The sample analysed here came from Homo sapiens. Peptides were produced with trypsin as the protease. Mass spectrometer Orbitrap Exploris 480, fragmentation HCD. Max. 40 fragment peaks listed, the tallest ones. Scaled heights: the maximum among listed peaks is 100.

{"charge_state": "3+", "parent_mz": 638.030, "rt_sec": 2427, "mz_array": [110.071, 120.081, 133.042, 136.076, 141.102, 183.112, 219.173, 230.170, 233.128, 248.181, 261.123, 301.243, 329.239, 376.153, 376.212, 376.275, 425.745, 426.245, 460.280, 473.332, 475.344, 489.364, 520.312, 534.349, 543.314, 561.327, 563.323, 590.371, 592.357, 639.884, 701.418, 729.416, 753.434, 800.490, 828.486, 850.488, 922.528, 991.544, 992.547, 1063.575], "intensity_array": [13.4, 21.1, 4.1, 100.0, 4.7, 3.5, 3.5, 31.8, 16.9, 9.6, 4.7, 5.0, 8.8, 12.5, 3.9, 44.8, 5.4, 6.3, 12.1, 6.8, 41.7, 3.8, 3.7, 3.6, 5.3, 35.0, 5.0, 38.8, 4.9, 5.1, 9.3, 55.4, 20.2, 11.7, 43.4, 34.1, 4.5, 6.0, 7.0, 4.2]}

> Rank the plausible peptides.
#1 [TMT6plex]-VMTPAVYAPYDVK[TMT6plex] (high)

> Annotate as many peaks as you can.
376.275 = y1 | 475.344 = y2 | 590.371 = y3 | 753.434 = y4 | 850.488 = y5 | 425.745 = y5++ | 329.239 = b1 | 460.280 = b2 | 561.327 = b3 | 729.416 = b5 | 828.486 = b6 | 991.544 = b7 | 543.314 = b3-H2O | 301.243 = a1 | 701.418 = a5 | 800.490 = a6 | 233.128 = int. PY-CO | 261.123 = int. PY | 376.153 = int. PYD | 136.076 = immonium Y | 230.170 = intact tag | 992.547 = b7 isotope

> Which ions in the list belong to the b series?
b1, b2, b3, b5, b6 and b7.

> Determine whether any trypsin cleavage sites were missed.
The peptide contains none.